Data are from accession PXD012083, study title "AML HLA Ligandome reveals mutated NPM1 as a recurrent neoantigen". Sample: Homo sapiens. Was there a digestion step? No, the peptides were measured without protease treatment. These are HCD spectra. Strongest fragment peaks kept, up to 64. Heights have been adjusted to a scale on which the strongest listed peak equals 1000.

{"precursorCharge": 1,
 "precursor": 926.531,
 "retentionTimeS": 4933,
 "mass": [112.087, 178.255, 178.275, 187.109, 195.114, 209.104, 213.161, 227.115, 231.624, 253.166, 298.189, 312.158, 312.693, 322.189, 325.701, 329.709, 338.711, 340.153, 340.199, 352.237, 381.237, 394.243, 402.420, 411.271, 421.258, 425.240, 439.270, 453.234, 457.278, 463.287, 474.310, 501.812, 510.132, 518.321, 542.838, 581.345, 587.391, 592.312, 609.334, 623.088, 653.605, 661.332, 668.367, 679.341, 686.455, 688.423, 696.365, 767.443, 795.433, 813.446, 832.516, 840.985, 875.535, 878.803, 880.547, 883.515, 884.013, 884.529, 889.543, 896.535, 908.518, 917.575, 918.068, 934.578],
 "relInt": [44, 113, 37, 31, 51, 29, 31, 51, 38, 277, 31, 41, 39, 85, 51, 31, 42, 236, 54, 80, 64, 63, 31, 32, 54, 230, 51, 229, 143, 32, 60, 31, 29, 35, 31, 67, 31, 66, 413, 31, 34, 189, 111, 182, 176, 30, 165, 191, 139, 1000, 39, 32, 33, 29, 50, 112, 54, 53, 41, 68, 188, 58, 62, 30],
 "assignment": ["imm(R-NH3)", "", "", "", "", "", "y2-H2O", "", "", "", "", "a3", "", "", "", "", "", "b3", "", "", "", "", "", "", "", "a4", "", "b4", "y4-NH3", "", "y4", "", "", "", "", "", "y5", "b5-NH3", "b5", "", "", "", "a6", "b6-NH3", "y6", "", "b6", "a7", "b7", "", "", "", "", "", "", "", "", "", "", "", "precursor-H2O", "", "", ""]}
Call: (-17.03)-QEVIRSVL
Posterior probability: 99%
PTMs: cyclisation to pyroglutamate on the N-terminus; Elemental formula: C41H71N11O13; Theoretical neutral mass: 925.5233 Da; Intensity explained: 43%; Bonds covered: 6 of 7; Protein match: Toll-interacting protein (TOLLIP, Q9H0E2); Residues: 246-253; Organism: Homo sapiens; Order not fixed by the main ion series: Q1-E2